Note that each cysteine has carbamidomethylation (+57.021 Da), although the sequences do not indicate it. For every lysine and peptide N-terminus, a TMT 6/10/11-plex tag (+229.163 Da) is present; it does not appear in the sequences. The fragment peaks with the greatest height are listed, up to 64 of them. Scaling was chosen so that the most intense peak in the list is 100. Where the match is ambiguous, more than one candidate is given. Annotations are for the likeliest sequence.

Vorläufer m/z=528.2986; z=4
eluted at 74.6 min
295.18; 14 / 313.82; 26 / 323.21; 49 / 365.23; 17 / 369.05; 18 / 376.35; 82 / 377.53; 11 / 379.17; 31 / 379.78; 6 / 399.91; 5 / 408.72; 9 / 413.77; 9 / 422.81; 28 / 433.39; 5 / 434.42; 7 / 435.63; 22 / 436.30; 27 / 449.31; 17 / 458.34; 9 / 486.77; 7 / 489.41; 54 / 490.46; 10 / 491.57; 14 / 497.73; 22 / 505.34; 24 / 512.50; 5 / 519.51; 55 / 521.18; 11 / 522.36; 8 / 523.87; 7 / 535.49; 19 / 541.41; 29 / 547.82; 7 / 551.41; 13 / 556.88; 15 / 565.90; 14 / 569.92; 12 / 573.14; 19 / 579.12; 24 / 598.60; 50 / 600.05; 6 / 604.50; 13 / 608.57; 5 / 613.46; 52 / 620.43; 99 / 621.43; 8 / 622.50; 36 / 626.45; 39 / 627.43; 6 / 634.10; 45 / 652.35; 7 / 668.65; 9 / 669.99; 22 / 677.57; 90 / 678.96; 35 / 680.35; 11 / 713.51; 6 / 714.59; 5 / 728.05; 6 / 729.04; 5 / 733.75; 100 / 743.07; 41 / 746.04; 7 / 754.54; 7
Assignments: b3 (620.43) | y11^2 (677.57) | y1 (376.35) | y2 (489.41) | y9^2 (598.60) | y10^2 (634.10) | b12^2 (743.07) | y3 (626.45) | b10^2 (622.50) | b11^2 (678.96) | b4^2 (379.17) | y7^2 or b13^3 (541.41) | b5^2 (422.81) | b9^2 (565.90) | y8^2 (569.92) | y1 isotope (377.53) | b2 (521.18) | y2 isotope (490.46) | b6^2 (458.34) | b3 isotope (621.43) | y4 (754.54) | b7^2 (486.77) | y12^2 (746.04) | y5^2 (434.42) | y3 isotope (627.43)
Putative peptide: CMVHSAGGTLIQHLK
Est. probability: 0.99
Modifications: only the fixed ones
Molecular formula: C86[13C]8H158N24[15N]2O24S2
Monoisotopic mass: 2109.1593 Da
Bond coverage: 12 of 14
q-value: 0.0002

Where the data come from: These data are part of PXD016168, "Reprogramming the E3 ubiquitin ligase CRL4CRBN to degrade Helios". The sample was obtained from Homo sapiens. Sample details: run type: fraction series; strain: Jurkat; material: cells; health: T-cell acute lymphoblastic leukemia cell line; time: 4 hours; tmt channels: vehicle (DMSO) x3, ALV1 1 µM, ALV2 1 µM; fraction: 17. Protease used: trypsin. Instrument = Orbitrap Fusion Lumos; fragmentation = CID. Fragments were measured at unit resolution, so match them within 0.5 m/z.